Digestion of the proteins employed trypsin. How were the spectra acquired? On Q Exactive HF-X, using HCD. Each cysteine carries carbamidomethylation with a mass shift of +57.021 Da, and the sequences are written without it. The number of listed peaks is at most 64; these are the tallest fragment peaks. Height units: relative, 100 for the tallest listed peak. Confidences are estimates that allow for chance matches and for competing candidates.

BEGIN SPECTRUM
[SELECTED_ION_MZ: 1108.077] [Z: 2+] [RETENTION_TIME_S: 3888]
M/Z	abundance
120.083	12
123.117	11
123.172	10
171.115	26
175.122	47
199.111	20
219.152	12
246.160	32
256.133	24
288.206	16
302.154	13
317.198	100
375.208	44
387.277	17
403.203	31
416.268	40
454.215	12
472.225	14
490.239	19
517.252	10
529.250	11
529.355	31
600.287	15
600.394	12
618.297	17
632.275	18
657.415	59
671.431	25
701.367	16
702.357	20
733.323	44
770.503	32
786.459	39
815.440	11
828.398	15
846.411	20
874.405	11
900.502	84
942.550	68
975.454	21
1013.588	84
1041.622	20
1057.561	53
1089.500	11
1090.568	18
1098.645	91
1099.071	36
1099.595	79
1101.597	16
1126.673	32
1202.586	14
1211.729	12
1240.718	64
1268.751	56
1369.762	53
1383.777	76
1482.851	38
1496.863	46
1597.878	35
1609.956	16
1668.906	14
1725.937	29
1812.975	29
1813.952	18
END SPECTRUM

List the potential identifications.
  TPGFSGADLENLLNEGALVAAR | highly likely

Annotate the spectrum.
120.083 = immonium F, 171.115 = a2, 175.122 = y1, 199.111 = b2, 246.160 = y2, 256.133 = b3, 302.154 = int(PGF), 317.198 = y3, 375.208 = a4, 403.203 = b4, 416.268 = y4, 472.225 = b5-H2O, 490.239 = b5, 517.252 = int(PGFSGA), 529.250 = b6-H2O, 529.355 = y5, 600.287 = b7-H2O, 600.394 = y6, 618.297 = b7, 657.415 = y7, 733.323 = b8, 786.459 = y8, 828.398 = b9-H2O, 846.411 = b9, 900.502 = y9, 975.454 = b10, 1013.588 = y10, 1057.561 = y21++, 1089.500 = b11, 1126.673 = y11, 1202.586 = b12, 1240.718 = y12, 1369.762 = y13, 1482.851 = y14, 1597.878 = y15, 1668.906 = y16, 1725.937 = y17, 1812.975 = y18

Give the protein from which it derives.
ATP-dependent zinc metalloprotease FtsH (ftsH, A0A1D2KGM4, Brochothrix thermosphacta), residues 373 to 394.

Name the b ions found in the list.
b2, b3, b4, b5, b7, b8, b9, b10, b11 and b12.